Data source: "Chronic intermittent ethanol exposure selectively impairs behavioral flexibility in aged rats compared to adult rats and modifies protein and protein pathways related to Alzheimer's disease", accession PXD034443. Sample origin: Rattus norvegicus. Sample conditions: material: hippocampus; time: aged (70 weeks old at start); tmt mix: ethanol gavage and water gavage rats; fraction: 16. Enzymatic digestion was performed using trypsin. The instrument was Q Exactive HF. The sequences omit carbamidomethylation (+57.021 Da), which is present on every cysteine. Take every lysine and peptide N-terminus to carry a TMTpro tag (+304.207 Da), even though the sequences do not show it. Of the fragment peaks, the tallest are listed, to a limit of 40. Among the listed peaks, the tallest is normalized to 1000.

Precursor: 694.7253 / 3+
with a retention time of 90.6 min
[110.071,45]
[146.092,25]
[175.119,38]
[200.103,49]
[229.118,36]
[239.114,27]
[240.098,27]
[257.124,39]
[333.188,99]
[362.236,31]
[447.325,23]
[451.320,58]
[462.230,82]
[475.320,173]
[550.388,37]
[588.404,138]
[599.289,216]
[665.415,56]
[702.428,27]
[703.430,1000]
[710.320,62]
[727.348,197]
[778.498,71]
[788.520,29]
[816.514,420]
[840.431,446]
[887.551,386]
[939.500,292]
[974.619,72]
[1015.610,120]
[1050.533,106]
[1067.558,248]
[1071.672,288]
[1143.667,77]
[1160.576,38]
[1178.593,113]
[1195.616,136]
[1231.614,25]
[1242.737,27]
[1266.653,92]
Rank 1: GLLDLAQQVLQHEGTR - 0.99
Elemental formula: C84[13C]7H153N25[15N]2O28
Calculated monoisotopic mass: 2081.1554 Da
Matched intensity: 86%
Bond coverage: 14 of 15
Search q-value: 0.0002
Organism: Rattus norvegicus
Precursor neutral mass: 2081.154 Da
Fragment assignments:
[110.071,45] [imm H]
[146.092,25] [n/a]
[175.119,38] [y1]
[200.103,49] [int(AQ)]
[229.118,36] [int(LD)]
[239.114,27] [n/a]
[240.098,27] [n/a]
[257.124,39] [int(QQ)]
[333.188,99] [y3]
[362.236,31] [b1]
[447.325,23] [a2]
[451.320,58] [n/a]
[462.230,82] [y4]
[475.320,173] [b2]
[550.388,37] [n/a]
[588.404,138] [b3]
[599.289,216] [y5]
[665.415,56] [n/a]
[702.428,27] [n/a]
[703.430,1000] [b4]
[710.320,62] [y6-NH3]
[727.348,197] [y6]
[778.498,71] [n/a]
[788.520,29] [a5]
[816.514,420] [b5]
[840.431,446] [y7]
[887.551,386] [b6]
[939.500,292] [y8]
[974.619,72] [n/a]
[1015.610,120] [b7]
[1050.533,106] [y9-NH3]
[1067.558,248] [y9]
[1071.672,288] [n/a]
[1143.667,77] [b8]
[1160.576,38] [n/a]
[1178.593,113] [y10-NH3]
[1195.616,136] [y10]
[1231.614,25] [n/a]
[1242.737,27] [b9]
[1266.653,92] [y11]